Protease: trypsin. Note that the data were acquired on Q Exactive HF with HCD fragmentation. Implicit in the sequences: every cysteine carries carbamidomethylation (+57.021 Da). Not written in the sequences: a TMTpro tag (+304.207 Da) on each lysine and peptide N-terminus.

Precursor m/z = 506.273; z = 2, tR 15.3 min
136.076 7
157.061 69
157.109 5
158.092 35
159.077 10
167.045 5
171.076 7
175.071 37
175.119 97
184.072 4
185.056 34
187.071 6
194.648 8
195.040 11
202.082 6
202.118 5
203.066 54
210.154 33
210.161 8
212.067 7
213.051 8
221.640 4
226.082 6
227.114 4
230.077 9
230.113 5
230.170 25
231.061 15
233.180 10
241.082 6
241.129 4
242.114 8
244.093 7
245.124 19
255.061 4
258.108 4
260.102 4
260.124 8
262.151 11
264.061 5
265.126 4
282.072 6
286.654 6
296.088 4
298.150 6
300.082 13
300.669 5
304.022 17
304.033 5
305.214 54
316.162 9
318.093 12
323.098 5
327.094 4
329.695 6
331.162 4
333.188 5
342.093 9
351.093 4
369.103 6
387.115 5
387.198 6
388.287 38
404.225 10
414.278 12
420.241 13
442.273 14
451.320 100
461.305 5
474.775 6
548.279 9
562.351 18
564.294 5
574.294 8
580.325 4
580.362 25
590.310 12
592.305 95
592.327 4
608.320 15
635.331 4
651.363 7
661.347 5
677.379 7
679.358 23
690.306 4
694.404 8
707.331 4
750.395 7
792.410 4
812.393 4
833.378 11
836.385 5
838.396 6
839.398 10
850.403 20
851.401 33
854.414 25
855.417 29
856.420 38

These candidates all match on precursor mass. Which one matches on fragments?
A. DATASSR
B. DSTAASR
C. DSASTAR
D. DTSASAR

B

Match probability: 0.95
Labelled peaks:
175.12  y1
262.15  y2
333.19  y3
404.23  y4
592.31  y6
420.24  b1
608.32  b3
679.36  b4
750.40  b5
157.11  y1-18
158.09  y1-17
245.12  y2-17
316.16  y3-17
387.20  y4-17
574.29  y6-18
590.31  b3-18
661.35  b4-18
580.33  a3
651.36  a4
230.11  internal AAS
242.11  internal STA-18
260.12  internal STA
331.16  internal STAA
305.21  whole tag